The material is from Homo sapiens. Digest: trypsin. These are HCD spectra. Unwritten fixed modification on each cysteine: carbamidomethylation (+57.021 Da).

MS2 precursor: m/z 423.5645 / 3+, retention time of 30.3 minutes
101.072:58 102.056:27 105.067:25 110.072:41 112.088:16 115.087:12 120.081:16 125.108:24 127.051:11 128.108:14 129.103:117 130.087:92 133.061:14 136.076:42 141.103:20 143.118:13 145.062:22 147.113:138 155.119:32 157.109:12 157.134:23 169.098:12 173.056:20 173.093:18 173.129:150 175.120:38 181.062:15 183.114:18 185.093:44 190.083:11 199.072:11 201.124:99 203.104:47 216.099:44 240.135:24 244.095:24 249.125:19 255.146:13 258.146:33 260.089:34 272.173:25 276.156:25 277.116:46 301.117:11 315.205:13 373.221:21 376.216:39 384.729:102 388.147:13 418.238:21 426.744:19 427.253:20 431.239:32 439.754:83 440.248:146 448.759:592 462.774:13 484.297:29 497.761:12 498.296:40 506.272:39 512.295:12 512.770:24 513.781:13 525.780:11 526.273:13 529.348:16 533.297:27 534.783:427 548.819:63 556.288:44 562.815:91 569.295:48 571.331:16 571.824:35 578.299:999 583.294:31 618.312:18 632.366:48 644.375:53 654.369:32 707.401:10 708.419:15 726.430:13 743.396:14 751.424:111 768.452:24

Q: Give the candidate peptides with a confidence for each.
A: LSGDQPAARTPR, firm, 99%

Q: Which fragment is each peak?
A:
* 175.120 = y1
* 272.173 = y2
* 373.221 = y3
* 768.452 = y7
* 384.729 = y7(2+)
* 448.759 = y8(2+)
* 506.272 = y9(2+)
* 534.783 = y10(2+)
* 578.299 = y11(2+)
* 201.124 = b2
* 258.146 = b3
* 157.109 = y1-H2O
* 255.146 = y2-NH3
* 512.295 = y4-NH3
* 654.369 = y6-NH3
* 751.424 = y7-NH3
* 376.216 = y7-NH3(2+)
* 439.754 = y8-H2O(2+)
* 440.248 = y8-NH3(2+)
* 497.761 = y9-NH3(2+)
* 525.780 = y10-H2O(2+)
* 526.273 = y10-NH3(2+)
* 569.295 = y11-H2O(2+)
* 183.114 = b2-H2O
* 240.135 = b3-H2O
* 173.129 = a2
* 127.051 = internal SG-H2O
* 141.103 = internal PA-CO
* 145.062 = internal SG
* 169.098 = internal PA
* 173.056 = internal GD
* 216.099 = internal DQ-CO
* 244.095 = internal DQ
* 260.089 = internal SGD
* 301.117 = internal GDQ
* 388.147 = internal SGDQ
* 101.072 = Imm-Q
* 112.088 = Imm-R-NH3

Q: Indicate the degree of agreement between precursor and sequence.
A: The calculated value is m/z 423.5617, and the resulting error is +6.6 ppm.

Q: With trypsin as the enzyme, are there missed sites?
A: Number missed: 1, directly after R9.